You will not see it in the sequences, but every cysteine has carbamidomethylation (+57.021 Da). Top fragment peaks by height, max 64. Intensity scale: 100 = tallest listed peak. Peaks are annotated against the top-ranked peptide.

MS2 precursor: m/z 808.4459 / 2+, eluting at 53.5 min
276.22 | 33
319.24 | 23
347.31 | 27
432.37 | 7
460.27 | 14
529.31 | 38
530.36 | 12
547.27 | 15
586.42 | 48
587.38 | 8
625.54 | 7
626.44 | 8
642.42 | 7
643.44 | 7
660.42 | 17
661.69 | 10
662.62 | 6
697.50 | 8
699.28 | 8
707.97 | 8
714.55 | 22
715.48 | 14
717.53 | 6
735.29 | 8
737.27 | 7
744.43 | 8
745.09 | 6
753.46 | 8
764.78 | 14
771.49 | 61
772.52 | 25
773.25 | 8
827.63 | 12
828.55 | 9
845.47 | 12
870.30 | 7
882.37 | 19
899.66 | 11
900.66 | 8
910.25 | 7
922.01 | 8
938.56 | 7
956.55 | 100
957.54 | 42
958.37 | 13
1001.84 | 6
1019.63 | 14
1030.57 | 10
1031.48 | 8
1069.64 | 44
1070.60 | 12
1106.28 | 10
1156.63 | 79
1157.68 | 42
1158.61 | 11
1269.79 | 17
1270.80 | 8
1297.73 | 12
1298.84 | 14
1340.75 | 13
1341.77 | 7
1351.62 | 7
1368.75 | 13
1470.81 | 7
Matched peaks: y6 at 586.42; y7 at 714.55; y8 at 771.49; y9 at 899.66; y10 at 956.55; y11 at 1069.64; y12 at 1156.63; y13 at 1269.79; y14 at 1340.75; b2 at 276.22; b3 at 347.31; b4 at 460.27; b5 at 547.27; b6 at 660.42; b7 at 717.53; b8 at 845.47; b10 at 1030.57; b13 at 1297.73; b14 at 1368.75; y7-NH3 at 697.50; y8-H2O at 753.46; y10-H2O at 938.56; y13-H2O++ at 626.44; b6-H2O at 642.42; b6-NH3 at 643.44; b7-H2O at 699.28; b14-NH3 at 1351.62; y3 or a3 at 319.24; y5 or b5-H2O at 529.31; y6 isotope at 587.38; y7 isotope at 715.48; y8 isotope at 772.52; y10 isotope at 957.54; y12 isotope at 1157.68; y13 isotope at 1270.80; y14 isotope at 1341.77
Sequences that fit:
1. FQAISLGQGQGPIATK [near certain, 99%]
PTMs: none
Chemical formula: C72H118N20O22
Theoretical neutral mass: 1614.8730 Da
Intensity explained: 75%
Cleavages seen: 11 of 15
Stretches of unproven order: F1-Q2, G11-I13, T15-K16

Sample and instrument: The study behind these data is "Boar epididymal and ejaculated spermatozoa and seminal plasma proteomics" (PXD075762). In terms of species, the sample is from Sus scrofa domesticus. Sample conditions: strain: Pietrain; material: ejaculated spermatozoa; health: mature fertile; fraction: gel band 3; extract: SDS extraction, SDS-PAGE in-gel tryptic digest. enzyme=trypsin. For these measurements the instrument was LTQ Orbitrap Velos and fragmentation was done by CID. Expect fragment mass errors of up to 0.5 m/z.